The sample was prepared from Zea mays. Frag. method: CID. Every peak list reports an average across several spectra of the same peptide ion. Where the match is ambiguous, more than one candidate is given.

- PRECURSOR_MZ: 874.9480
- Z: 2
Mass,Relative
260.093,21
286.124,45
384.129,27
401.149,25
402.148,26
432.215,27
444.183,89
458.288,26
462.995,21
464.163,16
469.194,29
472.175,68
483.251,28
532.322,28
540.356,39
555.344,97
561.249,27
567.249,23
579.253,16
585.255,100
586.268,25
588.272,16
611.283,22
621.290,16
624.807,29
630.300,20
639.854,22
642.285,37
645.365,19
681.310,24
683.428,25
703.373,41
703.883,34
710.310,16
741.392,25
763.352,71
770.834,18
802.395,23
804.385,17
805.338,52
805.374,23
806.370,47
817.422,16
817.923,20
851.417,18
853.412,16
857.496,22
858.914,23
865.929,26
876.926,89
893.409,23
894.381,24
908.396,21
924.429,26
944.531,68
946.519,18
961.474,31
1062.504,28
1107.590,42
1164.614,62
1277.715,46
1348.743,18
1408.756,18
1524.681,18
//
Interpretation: DPMGALGYSSSKPPLTK
Match confidence: 99%
Chemical formula: C77H125N19O25S
Monoisotopic mass: 1747.8815 Da
Share of listed intensity explained: 46%
Bond coverage: 11 of 16
Annotation: 458.288: y4, 555.344: y5 +P, 683.428: y6 +K, 857.496: y8 +SS, 944.531: y9 +S, 1107.590: y10 +Y, 1164.614: y11 +G, 1277.715: y12 +L, 1348.743: y13 +A, 703.373: y14²⁺ +G, 817.422: y16²⁺ +PM, 401.149: b4, 472.175: b5 +A, 585.255: b6 +L, 642.285: b7 +G, 805.338: b8 +Y, 567.249: b6-H2O, 444.183: a5, 865.929: parent-H2O²⁺, 586.268: b6+i, 703.883: y14²⁺+i, 817.923: y16²⁺+i